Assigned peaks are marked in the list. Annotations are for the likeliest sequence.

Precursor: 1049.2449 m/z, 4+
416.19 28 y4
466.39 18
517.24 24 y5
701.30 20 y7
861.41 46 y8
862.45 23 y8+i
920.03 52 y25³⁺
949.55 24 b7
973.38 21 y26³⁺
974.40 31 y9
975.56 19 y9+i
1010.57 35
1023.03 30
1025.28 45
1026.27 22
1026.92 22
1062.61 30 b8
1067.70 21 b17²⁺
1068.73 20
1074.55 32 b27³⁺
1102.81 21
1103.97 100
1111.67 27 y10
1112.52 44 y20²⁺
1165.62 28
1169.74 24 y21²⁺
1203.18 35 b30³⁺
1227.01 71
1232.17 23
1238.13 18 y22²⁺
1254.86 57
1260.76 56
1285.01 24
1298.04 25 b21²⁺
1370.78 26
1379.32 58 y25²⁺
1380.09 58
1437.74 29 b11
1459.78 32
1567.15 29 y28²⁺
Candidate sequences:
1. [+229.1629]-LYGITTALSQC[+57.0215]PQGHNYC[+57.0215]SVNNGGC[+57.0215]THLC[+57.0215]LATPGSR: very likely
Modified residues: a TMT 6/10/11-plex tag on the N-terminus, carbamidomethylation on C11, carbamidomethylation on C18, carbamidomethylation on C25 and carbamidomethylation on C29 | Calculated monoisotopic mass: 4192.9502 Da | Share of listed intensity explained: 49% | Bond coverage: 16 of 35 | From protein: Nidogen-1 (NID1, P14543) | Residues: 1195-1230 | Organism: Homo sapiens

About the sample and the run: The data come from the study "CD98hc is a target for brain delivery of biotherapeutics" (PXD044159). This sample is of Homo sapiens origin. Digestion was done with trypsin. Peptides were fragmented with CID and the spectra were recorded on Orbitrap Fusion. MS2 resolution: low (0.5 m/z tolerance).